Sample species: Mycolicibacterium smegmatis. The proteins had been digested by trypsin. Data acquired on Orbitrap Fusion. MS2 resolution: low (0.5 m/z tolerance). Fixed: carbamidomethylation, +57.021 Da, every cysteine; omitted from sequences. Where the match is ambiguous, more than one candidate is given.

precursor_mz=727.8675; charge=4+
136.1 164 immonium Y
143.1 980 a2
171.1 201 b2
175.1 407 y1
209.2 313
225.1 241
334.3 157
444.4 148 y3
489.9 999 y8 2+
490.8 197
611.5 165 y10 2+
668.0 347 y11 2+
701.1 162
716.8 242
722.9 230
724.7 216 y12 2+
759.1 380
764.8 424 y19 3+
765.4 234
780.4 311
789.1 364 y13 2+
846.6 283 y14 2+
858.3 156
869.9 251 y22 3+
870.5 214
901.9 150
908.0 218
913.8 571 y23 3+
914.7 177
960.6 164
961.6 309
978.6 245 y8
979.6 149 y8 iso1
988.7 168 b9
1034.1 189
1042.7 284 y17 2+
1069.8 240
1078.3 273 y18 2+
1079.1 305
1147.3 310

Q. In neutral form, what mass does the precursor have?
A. By the relation M = (m/z − 1.00728) × 4, M is 2907.441 Da.

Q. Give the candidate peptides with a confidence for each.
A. GLMTTIHAYTQDQNLQDGPHKDLRR 99%